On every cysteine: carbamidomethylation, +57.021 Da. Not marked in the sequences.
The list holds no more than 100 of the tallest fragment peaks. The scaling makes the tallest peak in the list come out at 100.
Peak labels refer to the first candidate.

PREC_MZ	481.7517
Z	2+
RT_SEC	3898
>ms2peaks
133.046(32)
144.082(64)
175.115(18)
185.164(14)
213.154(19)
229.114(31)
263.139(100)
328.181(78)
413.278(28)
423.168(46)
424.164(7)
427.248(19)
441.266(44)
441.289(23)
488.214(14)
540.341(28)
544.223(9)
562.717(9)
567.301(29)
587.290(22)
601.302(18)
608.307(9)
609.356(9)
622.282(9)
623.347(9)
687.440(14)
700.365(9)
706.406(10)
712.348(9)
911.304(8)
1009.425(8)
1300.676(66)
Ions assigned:
263.14 → y2 +PF
423.17 → y3 +C
328.18 → b3 +VID
441.27 → b4 +L
540.34 → b5 +V
700.37 → b6 +C
185.16 → a2
488.21 → internal DLVC
Interpretation: VIDLVCPF
Estimated probability: 0.95
Mods: only the fixed ones; Molecular formula: C45H71N9O12S; Calculated monoisotopic mass: 961.4943 Da; Mass error: -5.6 ppm; Backbone bonds with an ion: 4 of 7; Neutral mass: 961.489 Da; Specificity: one end was not made by the enzyme

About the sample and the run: The protease used was trypsin. Spectra were acquired on Orbitrap Fusion.